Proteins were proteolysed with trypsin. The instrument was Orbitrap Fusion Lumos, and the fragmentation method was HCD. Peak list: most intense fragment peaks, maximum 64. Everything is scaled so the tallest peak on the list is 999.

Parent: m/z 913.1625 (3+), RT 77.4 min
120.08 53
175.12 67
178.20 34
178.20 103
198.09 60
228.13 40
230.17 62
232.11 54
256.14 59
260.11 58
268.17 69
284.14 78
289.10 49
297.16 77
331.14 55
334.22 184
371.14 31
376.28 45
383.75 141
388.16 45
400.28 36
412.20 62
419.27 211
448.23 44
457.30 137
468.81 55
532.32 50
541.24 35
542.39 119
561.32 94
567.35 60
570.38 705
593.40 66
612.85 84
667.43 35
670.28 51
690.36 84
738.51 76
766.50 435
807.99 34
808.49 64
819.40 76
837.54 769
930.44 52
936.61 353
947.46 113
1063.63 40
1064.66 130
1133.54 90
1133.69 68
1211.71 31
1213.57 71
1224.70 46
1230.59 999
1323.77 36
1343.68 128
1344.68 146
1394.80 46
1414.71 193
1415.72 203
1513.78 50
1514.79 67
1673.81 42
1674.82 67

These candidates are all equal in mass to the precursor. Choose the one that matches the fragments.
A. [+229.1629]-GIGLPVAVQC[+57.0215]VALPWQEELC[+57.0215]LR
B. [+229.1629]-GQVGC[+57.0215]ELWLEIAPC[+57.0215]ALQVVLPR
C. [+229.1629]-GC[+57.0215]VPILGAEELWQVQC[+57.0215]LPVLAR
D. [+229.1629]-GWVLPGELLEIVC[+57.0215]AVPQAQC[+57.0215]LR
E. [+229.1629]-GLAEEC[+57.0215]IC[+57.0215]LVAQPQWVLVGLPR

Answer A: [+229.1629]-GIGLPVAVQC[+57.0215]VALPWQEELC[+57.0215]LR. How many b and y ions does each candidate match? 23 for A, 2 for B, 1 for C, 4 for D and 2 for E.

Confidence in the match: 99%
Annotated peaks:
- y1, 175.12
- y3, 448.23
- y4, 561.32
- y5, 690.36
- y6, 819.40
- y7, 947.46
- y8, 1133.54
- y9, 1230.59
- y10, 1343.68
- y11, 1414.71
- y12, 1513.78
- y13, 1673.81
- b2, 400.28
- b3, 457.30
- b4, 570.38
- b5, 667.43
- b6, 766.50
- b7, 837.54
- b8, 936.61
- b9, 1064.66
- b10, 1224.70
- b11, 1323.77
- b12, 1394.80
- y7-NH3, 930.44
- y9-NH3, 1213.57
- a4, 542.39
- a6, 738.51
- int. VQ, 228.13
- int. C[+57.0215]V-CO, 232.11
- int. PW-CO, 256.14
- int. C[+57.0215]V, 260.11
- int. GLP, 268.17
- int. PW, 284.14
- int. QC[+57.0215], 289.10
- int. C[+57.0215]VA, 331.14
- int. VQC[+57.0215], 388.16
- int. PWQ, 412.20
- int. PWQE, 541.24
- int. PWQEE, 670.28
- tag ion, 230.17
- y10 iso1, 1344.68
- y11 iso1, 1415.72
- y12 iso1, 1514.79
- y13 iso1, 1674.82